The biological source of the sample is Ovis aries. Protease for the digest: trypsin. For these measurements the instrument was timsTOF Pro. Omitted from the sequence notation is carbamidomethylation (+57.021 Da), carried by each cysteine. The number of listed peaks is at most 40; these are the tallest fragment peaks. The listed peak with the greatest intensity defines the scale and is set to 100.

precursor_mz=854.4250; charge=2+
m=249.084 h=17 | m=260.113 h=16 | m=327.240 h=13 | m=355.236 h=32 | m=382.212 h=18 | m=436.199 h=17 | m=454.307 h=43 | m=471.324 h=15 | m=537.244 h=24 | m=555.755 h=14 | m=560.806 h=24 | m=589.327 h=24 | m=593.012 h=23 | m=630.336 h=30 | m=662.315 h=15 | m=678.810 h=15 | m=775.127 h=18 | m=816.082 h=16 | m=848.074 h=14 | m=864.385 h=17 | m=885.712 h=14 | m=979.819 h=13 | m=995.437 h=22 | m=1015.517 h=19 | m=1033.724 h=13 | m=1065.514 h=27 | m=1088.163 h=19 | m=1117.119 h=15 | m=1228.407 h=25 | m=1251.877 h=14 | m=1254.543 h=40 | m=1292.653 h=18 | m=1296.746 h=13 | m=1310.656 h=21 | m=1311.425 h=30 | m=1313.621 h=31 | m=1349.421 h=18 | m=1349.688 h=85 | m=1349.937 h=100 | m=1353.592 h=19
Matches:
- (+43.01)-LVVVCVMNNVTCTR (40%)
- anything else (60%)
Measured neutral mass: 1706.835 Da
What each peak is: a3 (327.240) | b3 (355.236) | y3 (436.199) | b4 (454.307) | y4 (537.244) | y7 (864.385) | y8 (995.437) | y10 (1254.543) | y11 (1353.592)